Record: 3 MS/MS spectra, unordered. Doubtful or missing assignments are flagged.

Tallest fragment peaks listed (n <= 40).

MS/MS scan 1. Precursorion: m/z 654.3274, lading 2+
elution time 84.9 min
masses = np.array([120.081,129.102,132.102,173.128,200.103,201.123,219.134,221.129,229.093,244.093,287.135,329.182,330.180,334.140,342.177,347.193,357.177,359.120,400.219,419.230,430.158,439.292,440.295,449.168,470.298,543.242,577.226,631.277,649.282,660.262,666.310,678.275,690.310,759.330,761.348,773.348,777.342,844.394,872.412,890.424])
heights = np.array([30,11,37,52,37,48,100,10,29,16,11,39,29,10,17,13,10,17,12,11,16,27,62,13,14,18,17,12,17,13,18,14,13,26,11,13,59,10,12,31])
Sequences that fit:
1. VTFADDQIAQSL - near certain
PTMs: none
Chemical formula: C57H90N14O21
Protein match: TAR DNA-binding protein 43 (TARDBP, Q13148)
Taxon: Homo sapiens
Ions assigned: 120.081 is Imm-F, 132.102 is y1, 173.128 is a2, 200.103 is int(AQ), 201.123 is b2, 219.134 is y2, 244.093 is int(DQ), 287.135 is int(AQS), 329.182 is y3-H2O, 330.180 is b3-H2O, 334.140 is int(FAD), 347.193 is y3, 357.177 is int(DQI), 359.120 is int(DDQ), 400.219 is y4-H2O, 419.230 is b4, 430.158 is int(ADDQ), 449.168 is int(FADD), 631.277 is b6-H2O, 649.282 is b6, 759.330 is b7-H2O, 777.342 is b7, 872.412 is b8-H2O, 890.424 is b8

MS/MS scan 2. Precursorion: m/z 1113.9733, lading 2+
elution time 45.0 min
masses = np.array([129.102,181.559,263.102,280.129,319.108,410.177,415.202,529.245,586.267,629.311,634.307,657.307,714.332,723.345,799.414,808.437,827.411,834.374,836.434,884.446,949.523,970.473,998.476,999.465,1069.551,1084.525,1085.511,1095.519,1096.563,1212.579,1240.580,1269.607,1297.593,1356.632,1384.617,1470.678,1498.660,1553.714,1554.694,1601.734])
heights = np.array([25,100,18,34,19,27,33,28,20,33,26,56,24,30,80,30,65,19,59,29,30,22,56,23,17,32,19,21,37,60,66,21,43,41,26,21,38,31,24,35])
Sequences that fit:
1. GNSRGGGAGLGNNQGSNM[Oxidation]GGGMNF - toss-up
2. GNSRGGGAGLGNNQGSNMGGGM[Oxidation]NF - toss-up
The doubt is over which residue is modified.
Protein match: TAR DNA-binding protein 43 (TARDBP, Q13148)
Taxon: Homo sapiens
Ions assigned (best match): 263.102 is y2-NH3, 280.129 is y2, 319.108 is int(NM[Oxidation]G), 415.202 is b4, 529.245 is b6, 586.267 is b7, 629.311 is a8, 657.307 is b8, 714.332 is b9, 799.414 is a10, 827.411 is b10, 884.446 is b11, 998.476 is b12, 1212.579 is a14, 1240.580 is b14, 1269.607 is a15, 1297.593 is b15, 1356.632 is a16, 1384.617 is b16, 1470.678 is a17, 1498.660 is b17

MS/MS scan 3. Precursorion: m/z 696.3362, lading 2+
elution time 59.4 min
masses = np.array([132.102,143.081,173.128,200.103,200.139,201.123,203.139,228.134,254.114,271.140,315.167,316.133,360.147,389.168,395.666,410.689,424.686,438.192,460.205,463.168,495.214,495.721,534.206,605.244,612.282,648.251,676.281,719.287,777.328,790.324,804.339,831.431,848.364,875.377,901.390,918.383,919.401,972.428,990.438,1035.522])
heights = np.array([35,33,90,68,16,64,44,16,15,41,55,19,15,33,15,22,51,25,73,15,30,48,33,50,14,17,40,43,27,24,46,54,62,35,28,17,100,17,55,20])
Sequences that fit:
1. SINPAM[Oxidation]M[Oxidation]AAAQAAL - near certain
PTMs: oxidation on M6 and oxidation on M7
Chemical formula: C57H98N16O20S2
Protein match: TAR DNA-binding protein 43 (TARDBP, Q13148)
Taxon: Homo sapiens
Ions assigned: 132.102 is y1, 173.128 is a2, 201.123 is b2, 203.139 is y2, 271.140 is int(AAQ), 315.167 is b3, 316.133 is int(PAM[Oxidation]), 463.168 is int(PAM[Oxidation]M[Oxidation]), 534.206 is int(PAM[Oxidation]M[Oxidation]A), 605.244 is int(PAM[Oxidation]M[Oxidation]AA), 612.282 is b6-H2O, 777.328 is b7, 848.364 is b8, 901.390 is b9-H2O, 919.401 is b9, 972.428 is b10-H2O, 990.438 is b10

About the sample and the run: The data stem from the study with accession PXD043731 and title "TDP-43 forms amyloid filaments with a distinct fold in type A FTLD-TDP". The biological material was derived from Homo sapiens. Digestion protease: chymotrypsin. Mass spectrometer Orbitrap Eclipse, fragmentation HCD.